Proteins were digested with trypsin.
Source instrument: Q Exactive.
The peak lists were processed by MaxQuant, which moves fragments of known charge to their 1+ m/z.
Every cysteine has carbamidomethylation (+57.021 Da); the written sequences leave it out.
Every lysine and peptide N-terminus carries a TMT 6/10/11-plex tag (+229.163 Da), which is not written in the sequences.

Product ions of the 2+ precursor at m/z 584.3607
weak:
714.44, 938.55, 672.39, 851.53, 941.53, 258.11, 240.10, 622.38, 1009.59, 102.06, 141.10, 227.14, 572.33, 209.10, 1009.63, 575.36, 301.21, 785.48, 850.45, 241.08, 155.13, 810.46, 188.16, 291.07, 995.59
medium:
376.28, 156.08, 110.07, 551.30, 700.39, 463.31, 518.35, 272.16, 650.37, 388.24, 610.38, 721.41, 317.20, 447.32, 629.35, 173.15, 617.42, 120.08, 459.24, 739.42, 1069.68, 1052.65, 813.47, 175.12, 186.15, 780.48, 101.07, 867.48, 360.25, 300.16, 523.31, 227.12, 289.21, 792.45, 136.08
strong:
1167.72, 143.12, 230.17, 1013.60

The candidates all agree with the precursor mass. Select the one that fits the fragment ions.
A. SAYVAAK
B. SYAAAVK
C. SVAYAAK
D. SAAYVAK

Answer: A

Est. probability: 0.99
Annotated peaks: y1 (376.28); y2 (447.32); y3 (518.35); y4 (617.42); y5 (780.48); y6 (851.53); b1 (317.20); b2 (388.24); b3 (551.30); b4 (650.37); b5 (721.41); b6 (792.45); a1 (289.21); a2 (360.25); a3 (523.31); a4 (622.38); parent-H2O++ (575.36); parent (1167.72); Imm-Y (136.08); intact tag (230.17)